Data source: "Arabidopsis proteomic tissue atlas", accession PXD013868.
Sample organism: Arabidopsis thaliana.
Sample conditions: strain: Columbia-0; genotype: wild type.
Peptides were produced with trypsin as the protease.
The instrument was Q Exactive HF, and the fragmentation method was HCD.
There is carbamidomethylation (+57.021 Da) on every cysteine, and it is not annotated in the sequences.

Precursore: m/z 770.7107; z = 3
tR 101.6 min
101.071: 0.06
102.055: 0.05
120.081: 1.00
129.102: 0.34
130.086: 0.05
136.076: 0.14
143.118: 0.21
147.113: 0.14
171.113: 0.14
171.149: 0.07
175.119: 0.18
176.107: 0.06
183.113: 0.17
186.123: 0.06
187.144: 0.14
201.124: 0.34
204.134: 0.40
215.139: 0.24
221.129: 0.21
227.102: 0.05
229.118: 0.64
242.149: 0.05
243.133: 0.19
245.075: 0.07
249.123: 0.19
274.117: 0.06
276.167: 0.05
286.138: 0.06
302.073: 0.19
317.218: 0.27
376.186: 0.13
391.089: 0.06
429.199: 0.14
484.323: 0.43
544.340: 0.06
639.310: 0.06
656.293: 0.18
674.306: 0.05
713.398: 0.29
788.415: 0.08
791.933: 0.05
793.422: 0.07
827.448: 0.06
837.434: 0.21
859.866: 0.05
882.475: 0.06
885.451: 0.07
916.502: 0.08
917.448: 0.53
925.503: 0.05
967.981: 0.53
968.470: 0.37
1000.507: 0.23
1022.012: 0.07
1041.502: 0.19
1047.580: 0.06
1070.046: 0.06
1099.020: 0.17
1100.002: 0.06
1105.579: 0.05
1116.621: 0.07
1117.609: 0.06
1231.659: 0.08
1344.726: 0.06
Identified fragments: 147.113 y1; 204.134 y2; 317.218 y3; 544.340 y5; 788.415 y7; 916.502 y8; 1116.621 y10; 1231.659 y11; 1344.726 y12; 837.434 y15(2+); 917.448 y16(2+); 967.981 y17(2+); 1041.502 y18(2+); 1099.020 y19(2+); 229.118 b2; 376.186 b3; 129.102 y1-H2O; 130.086 y1-NH3; 186.123 y2-H2O; 713.398 y13-H2O(2+); 201.124 a2; 143.118 internal-IG-CO; 171.113 internal-IG; 221.129 internal-FT-CO; 245.075 internal-ED; 249.123 internal-FT; 391.089 internal-CDD; 102.055 immonium E; 120.081 immonium F
Suggested sequence: LDFTCDDVLDSLKEDNIIGK 99%
Modifications: only the fixed ones; Calculated mass: 2309.1097 Da; Explained intensity: 63%; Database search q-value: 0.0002; Observed mass: 2309.110 Da; Order taken from the database: D6-V8, S11-L12, E14-D15, N16-I17